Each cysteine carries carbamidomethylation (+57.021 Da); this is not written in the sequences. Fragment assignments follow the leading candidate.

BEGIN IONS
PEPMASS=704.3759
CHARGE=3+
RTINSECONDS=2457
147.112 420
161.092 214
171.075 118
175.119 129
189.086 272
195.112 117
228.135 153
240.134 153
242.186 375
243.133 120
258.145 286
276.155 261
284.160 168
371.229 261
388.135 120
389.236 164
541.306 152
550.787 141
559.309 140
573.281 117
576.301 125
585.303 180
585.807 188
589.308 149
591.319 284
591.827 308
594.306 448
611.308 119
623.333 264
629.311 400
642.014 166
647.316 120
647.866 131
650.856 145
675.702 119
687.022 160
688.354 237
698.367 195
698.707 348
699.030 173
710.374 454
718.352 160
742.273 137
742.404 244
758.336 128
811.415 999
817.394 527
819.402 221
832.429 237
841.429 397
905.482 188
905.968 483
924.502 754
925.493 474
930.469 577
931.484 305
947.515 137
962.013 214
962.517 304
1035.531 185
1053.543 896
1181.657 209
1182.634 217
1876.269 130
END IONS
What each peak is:
m/z 147.11: y(1) +K
m/z 276.16: y(2) +E
m/z 389.24: y(3) +L
m/z 623.33: y(5) +SF
m/z 710.37: y(6) +S
m/z 811.42: y(7) +T
m/z 924.50: y(8) +I
m/z 1053.54: y(9) +E
m/z 1181.66: y(10) +K
m/z 591.32: y(10)++
m/z 647.87: y(11)++ +I
m/z 841.43: y(14)++ +EEE
m/z 905.48: y(15)++ +K
m/z 962.01: y(16)++ +L
m/z 189.09: b(2) +ST
m/z 559.31: b(5) +LKE
m/z 688.35: b(6) +E
m/z 817.39: b(7) +E
m/z 930.47: b(8) +I
m/z 594.31: b(10)++ +KE
m/z 650.86: b(11)++ +I
m/z 258.15: y(2)-H2O
m/z 371.23: y(3)-H2O
m/z 1035.53: y(9)-H2O
m/z 832.43: y(14)-H2O++
m/z 171.08: b(2)-H2O
m/z 284.16: b(3)-H2O
m/z 541.31: b(5)-H2O
m/z 585.30: b(10)-H2O++
m/z 585.81: b(10)-NH3++
m/z 161.09: a(2)
m/z 698.37: parent-H2O+++
m/z 698.71: parent-NH3+++
m/z 242.19: LK internal
m/z 243.13: EI internal
m/z 388.14: EEE internal
m/z 962.52: y(16)++ M+1
First choice: STLKEEEIKEITSSFLEK
How sure: high
Modified residues: none
Precursor mass error: +0.6 ppm
Share of listed intensity explained: 68%
Protein: Hyaluronan mediated motility receptor (Hmmr, Q00547)
Organism: Mus musculus
Measured neutral mass: 2110.106 Da
Order taken from the database: S1-T2, S14-F15

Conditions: Source organism: Mus musculus. Recorded for this sample: strain: B16F10; material: cells; genotype: stable expression of TurboID-MFN2; extract: streptavidin pull-down of biotinylated proteins. Enzyme used for proteolysis: trypsin. Setup: Q Exactive, HCD.